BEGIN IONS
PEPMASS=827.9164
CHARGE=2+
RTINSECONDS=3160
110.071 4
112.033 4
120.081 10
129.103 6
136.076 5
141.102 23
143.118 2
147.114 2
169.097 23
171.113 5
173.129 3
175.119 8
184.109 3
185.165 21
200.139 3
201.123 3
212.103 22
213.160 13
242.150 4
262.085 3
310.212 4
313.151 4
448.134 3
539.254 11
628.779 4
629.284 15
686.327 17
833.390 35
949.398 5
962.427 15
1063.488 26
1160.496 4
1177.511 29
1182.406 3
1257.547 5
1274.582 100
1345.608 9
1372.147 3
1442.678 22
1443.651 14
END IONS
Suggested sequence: VLPAPNTEFFSNYR
How sure: near certain
Alternatives: none in contention
Modified residues: none | Formula: C77H111N19O22 | Mass error: +1.9 ppm | From protein: Lipoprotein (TPE_2796, S6A2D3) | Residues: 43-56 | Neutral mass: 1653.818 Da | Order not fixed by the main ion series: V1-L2, S11-Y13
Fragment assignments:
| m/z | ion |
|---|---|
| 120.081 | Imm-F |
| 136.076 | Imm-Y |
| 141.102 | PA-CO internal |
| 169.097 | PA internal |
| 175.119 | y1 |
| 184.109 | PN-CO internal |
| 185.165 | a2 |
| 212.103 | PN internal |
| 213.160 | b2 |
| 310.212 | b3 |
| 313.151 | PNT internal |
| 539.254 | y4 |
| 628.779 | y10-H2O++ |
| 629.284 | y10-NH3++ |
| 686.327 | y5 |
| 833.390 | y6 |
| 962.427 | y7 |
| 1063.488 | y8 |
| 1160.496 | y9-NH3 |
| 1177.511 | y9 |
| 1257.547 | y10-NH3 |
| 1274.582 | y10 |
| 1345.608 | y11 |
| 1442.678 | y12 |

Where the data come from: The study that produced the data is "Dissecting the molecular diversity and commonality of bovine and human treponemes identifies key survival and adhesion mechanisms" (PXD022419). The sample: organism: Treponema pedis; material: cell pellet. Cleavage enzyme: trypsin. Mass spectrometer used: Q Exactive.